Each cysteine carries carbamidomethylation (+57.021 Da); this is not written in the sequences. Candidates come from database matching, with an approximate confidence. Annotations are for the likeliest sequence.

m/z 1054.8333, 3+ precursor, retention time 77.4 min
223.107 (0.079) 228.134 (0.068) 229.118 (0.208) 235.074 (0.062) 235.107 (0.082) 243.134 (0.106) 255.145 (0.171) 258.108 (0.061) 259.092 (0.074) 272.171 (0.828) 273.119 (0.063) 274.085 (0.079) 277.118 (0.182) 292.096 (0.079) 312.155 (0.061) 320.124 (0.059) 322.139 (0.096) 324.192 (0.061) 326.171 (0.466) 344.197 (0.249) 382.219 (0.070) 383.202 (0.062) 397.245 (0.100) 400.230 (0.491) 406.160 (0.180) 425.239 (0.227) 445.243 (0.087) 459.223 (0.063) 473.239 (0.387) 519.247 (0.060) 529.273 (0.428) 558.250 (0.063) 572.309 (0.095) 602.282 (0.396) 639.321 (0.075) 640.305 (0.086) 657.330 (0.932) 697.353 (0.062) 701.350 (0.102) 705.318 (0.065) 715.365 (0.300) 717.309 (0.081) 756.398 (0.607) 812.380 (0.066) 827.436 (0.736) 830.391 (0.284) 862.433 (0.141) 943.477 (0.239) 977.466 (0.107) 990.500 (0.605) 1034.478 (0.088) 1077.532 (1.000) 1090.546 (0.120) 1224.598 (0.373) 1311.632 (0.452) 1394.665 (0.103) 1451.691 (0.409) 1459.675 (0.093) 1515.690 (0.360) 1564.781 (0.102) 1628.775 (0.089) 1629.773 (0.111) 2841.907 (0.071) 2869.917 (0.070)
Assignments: 228.134 (int(VQ)), 229.118 (b2), 235.074 (int(M(+15.99)S)), 235.107 (int(SF)), 243.134 (int(EL)), 255.145 (y2-NH3), 258.108 (int(QE)), 259.092 (int(EE)), 272.171 (y2), 273.119 (int(GSQ)), 274.085 (int(GM(+15.99)S-H2O)), 277.118 (int(FE)), 292.096 (int(GM(+15.99)S)), 320.124 (int(FGD)), 322.139 (int(SFS)), 326.171 (b3), 344.197 (int(PVF)), 382.219 (y3-H2O), 383.202 (y3-NH3), 397.245 (a4), 400.230 (y3), 406.160 (int(FEE)), 425.239 (b4), 473.239 (int(PVFE)), 519.247 (int(FEEL)), 529.273 (y4), 572.309 (b5), 602.282 (int(PVFEE)), 639.321 (y5-H2O), 640.305 (y5-NH3), 657.330 (y5), 701.350 (b6), 715.365 (int(PVFEEL)), 756.398 (y6), 812.380 (b7-H2O), 827.436 (y7), 830.391 (b7), 943.477 (b8), 990.500 (y8), 1077.532 (y9), 1090.546 (b9), 1224.598 (y10), 1311.632 (y11), 1394.665 (y12-CH4SO), 1451.691 (y13-CH4SO), 1515.690 (y13), 1564.781 (y14-CH4SO), 1628.775 (y14), 1629.773 (b15-H2O)
Peptide: DLPVFEELFGDGSQLGM(+15.99)SFSYAVQEQPR (prob. 0.99)
Elemental formula: C141H208N34O47S; Calculated monoisotopic mass: 3161.4652 Da; Bonds covered: 20 of 27; Taxon: Roseburia intestinalis

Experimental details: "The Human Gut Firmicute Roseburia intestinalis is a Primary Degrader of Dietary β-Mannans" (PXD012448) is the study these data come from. The sample derives from Roseburia intestinalis L1-82. The sample: strain: L1-82; genome: PRJNA30005; medium: YCFA with 0.5% glucose; time: mid-exponential phase. The proteins had been digested by trypsin. Instrument = Q Exactive; fragmentation = HCD.